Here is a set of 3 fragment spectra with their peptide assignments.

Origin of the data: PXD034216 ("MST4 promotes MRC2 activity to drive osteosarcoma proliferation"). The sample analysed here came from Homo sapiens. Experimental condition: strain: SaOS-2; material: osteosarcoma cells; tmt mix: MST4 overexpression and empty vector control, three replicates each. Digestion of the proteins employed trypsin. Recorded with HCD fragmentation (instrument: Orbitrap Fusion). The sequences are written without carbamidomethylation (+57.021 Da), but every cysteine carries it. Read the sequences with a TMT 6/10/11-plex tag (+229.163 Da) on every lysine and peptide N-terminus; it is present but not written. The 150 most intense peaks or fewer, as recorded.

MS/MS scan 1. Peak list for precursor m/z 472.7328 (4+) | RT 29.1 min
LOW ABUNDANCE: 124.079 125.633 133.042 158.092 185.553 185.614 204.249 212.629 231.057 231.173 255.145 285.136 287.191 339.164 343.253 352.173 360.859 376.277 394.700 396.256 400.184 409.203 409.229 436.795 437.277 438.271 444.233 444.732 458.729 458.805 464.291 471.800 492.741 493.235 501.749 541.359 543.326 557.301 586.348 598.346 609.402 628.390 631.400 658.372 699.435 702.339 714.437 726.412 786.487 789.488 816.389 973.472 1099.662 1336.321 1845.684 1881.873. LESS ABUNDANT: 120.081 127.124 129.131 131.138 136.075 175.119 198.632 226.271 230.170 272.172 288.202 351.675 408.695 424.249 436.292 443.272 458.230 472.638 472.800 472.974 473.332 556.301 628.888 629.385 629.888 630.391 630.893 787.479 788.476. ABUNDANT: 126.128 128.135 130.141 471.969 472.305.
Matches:
1) GHYN[Deamidated]NVSCAVFHPR (95%)
Molecular formula: C80[13C]4H123N24[15N]O23S; Backbone bonds with an ion: 11 of 13
Fragment assignments:
175.119: y1
272.172: y2
409.229: y3
556.301: y4
726.412: y6
973.472: y8
287.191: b1
424.249: b2
212.629: b2^2
702.339: b4
351.675: b4^2
816.389: b5
408.695: b5^2
458.230: b6^2
501.749: b7^2
158.092: y1-NH3
255.145: y2-NH3
400.184: b5-NH3^2
492.741: b7-H2O^2
493.235: b7-NH3^2
396.256: a2
285.136: internal FH
120.081: imm F
133.042: imm C(cam)
136.075: imm Y
230.170: tag ion
126.128: reporter
127.124: reporter
128.135: reporter
129.131: reporter
130.141: reporter
131.138: reporter
231.173: tag ion+i
352.173: b4^2+i
458.729: b6^2+i
557.301: y4+i

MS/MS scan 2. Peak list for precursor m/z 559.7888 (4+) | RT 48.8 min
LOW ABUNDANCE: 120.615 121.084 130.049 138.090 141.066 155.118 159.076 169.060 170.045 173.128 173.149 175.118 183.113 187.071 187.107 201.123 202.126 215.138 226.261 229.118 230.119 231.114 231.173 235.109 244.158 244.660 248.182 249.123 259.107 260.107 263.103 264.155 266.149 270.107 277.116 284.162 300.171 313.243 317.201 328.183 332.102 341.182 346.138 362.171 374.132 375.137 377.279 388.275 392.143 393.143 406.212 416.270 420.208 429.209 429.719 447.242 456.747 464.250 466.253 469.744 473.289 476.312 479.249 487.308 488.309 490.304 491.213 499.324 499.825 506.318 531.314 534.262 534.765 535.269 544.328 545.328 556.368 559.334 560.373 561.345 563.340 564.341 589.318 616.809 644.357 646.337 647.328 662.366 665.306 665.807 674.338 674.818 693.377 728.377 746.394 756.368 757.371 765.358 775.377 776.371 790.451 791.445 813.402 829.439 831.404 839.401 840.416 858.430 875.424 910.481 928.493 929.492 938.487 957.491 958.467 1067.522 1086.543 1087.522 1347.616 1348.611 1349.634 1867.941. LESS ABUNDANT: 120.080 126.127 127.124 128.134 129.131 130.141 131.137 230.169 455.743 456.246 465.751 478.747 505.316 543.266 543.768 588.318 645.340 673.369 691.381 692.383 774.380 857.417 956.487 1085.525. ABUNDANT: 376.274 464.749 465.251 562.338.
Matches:
1) SVGDGET[Dehydrated]VEFDVVEGEK (85%)
Molecular formula: C92[13C]8H156N20[15N]2O35; Backbone bonds with an ion: 15 of 16
Fragment assignments:
376.274: y1
505.316: y2
562.338: y3
691.381: y4
790.451: y5
317.201: b1
416.270: b2
473.289: b3
588.318: b4
645.340: b5
774.380: b6
857.417: b7
956.487: b8
1085.525: b9
1347.616: b11
487.308: y2-H2O
244.158: y2-H2O^2
544.328: y3-H2O
673.369: y4-H2O
756.368: b6-H2O
839.401: b7-H2O
1067.522: b9-H2O
388.275: a2
928.493: a8
155.118: internal T[Dehydrated]V-CO
159.076: internal GE-CO
169.060: internal GE-H2O
183.113: internal T[Dehydrated]V
187.071: internal GE
201.123: internal VE-CO
229.118: internal VE
235.109: internal FD-CO
249.123: internal EF-CO
259.107: internal EF-H2O
263.103: internal FD
270.107: internal GET[Dehydrated]
277.116: internal EF
328.183: internal VVE
362.171: internal FDV
374.132: internal EFD-H2O
392.143: internal EFD
491.213: internal VEFD
120.080: imm F
230.169: tag ion
126.127: reporter
127.124: reporter
128.134: reporter
129.131: reporter
130.141: reporter
131.137: reporter
121.084: imm F+i
202.126: internal VE-CO+i
230.119: internal VE+i
231.173: tag ion+i
244.660: y2-H2O^2+i
375.137: internal EFD-H2O+i
377.279: y1+i
393.143: internal EFD+i
488.309: y2-H2O+i
506.318: y2+i
545.328: y3-H2O+i
563.340: y3+i
564.341: y3+2i
589.318: b4+i
692.383: y4+i
757.371: b6-H2O+i
775.377: b6+i
929.492: a8+i
957.491: b8+i
1348.611: b11+i

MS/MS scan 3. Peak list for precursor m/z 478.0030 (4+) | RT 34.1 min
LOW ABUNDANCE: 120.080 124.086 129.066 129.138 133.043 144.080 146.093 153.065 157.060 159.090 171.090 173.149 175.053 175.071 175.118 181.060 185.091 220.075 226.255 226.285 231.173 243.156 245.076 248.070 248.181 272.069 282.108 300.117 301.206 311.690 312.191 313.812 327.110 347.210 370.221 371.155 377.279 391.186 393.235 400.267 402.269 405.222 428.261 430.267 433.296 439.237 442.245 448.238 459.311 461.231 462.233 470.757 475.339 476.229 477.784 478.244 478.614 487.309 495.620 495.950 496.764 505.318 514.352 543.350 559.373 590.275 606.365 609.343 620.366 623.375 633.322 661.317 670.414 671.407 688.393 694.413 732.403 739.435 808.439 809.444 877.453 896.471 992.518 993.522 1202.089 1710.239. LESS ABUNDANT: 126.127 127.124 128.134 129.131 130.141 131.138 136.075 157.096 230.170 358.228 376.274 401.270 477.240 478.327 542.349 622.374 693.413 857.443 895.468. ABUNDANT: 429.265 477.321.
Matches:
1) AGALQCSPSDAYT[Dehydrated]K (90%)
Molecular formula: C77[13C]8H135N19[15N]2O26S; Backbone bonds with an ion: 11 of 13
Fragment assignments:
376.274: y1
459.311: y2
622.374: y3
311.690: y3^2
693.413: y4
347.210: y4^2
808.439: y5
895.468: y6
448.238: y6^2
992.518: y7
496.764: y7^2
301.206: b1
358.228: b2
429.265: b3
542.349: b4
877.453: y6-H2O
439.237: y6-H2O^2
401.270: a3
514.352: a4
129.066: internal GA
157.096: internal SP-CO
185.091: internal SP
220.075: internal CS-CO
248.070: internal CS
282.108: internal PSD-H2O
300.117: internal PSD
371.155: internal PSDA
133.043: imm C(cam)
136.075: imm Y
230.170: tag ion
126.127: reporter
127.124: reporter
128.134: reporter
129.131: reporter
129.138: reporter
130.141: reporter
131.138: reporter
231.173: tag ion+i
312.191: y3^2+i
377.279: y1+i
430.267: b3+i
543.350: b4+i
623.375: y3+i
694.413: y4+i
809.444: y5+i
896.471: y6+i
993.522: y7+i